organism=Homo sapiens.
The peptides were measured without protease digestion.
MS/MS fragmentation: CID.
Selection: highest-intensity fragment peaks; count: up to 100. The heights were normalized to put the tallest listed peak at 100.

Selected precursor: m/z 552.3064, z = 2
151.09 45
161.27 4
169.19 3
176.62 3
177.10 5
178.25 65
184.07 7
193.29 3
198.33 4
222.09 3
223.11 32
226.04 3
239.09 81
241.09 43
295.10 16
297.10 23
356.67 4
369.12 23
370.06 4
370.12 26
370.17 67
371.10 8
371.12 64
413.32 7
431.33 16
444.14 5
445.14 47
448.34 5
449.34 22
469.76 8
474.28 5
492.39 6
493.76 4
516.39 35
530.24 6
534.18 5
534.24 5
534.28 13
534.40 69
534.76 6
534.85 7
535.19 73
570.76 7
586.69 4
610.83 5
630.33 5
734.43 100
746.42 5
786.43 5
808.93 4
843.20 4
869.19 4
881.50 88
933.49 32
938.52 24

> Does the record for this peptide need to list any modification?
No, none.

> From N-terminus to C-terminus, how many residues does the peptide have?
Number of residues: 9.

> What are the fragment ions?
223.11 = y2 +GF | 370.17 = y3 +F | 630.33 = y5 +FL | 786.43 = y6 +R | 933.49 = y7 +F | 474.28 = b4 | 734.43 = b6 +FL | 881.50 = b7 +F | 938.52 = b8 +G | 469.76 = b8²⁺

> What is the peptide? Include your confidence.
AVFRFLFGF, very strong, 99%

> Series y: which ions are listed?
y2, y3, y5, y6 and y7.